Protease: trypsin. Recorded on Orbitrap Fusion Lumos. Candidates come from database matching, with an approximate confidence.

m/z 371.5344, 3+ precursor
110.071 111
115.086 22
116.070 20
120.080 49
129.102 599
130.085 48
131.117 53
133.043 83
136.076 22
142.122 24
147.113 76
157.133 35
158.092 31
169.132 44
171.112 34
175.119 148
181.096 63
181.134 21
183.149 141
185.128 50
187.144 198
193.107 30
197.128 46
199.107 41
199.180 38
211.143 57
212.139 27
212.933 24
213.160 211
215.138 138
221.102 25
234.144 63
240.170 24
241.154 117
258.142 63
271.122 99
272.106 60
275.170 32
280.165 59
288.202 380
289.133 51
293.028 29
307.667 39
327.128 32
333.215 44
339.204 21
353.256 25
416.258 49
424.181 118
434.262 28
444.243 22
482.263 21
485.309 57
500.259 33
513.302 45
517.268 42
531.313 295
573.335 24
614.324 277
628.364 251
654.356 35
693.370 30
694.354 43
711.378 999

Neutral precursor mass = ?
Mass (neutral) 1111.581 Da, computed as (m/z − 1.00728) × 3.

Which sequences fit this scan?
LC[Carbamidomethyl]KPPNDLR, confident

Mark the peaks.
y1 at 175.119; y2 at 288.202; y4 at 517.268; y5 at 614.324; y5(2+) at 307.667; y6 at 711.378; y8(2+) at 500.259; y1-17 at 158.092; y6-18 at 693.370; y6-17 at 694.354; int PND at 327.128; int PPND at 424.181; imm C(cam) at 133.043

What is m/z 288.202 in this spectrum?
The m/z 288.202 peak is y2, meaning the last 2 residues (LR), charge 1+.

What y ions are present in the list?
y1, y2, y4, y5, y6 and y8.

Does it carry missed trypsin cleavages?
No.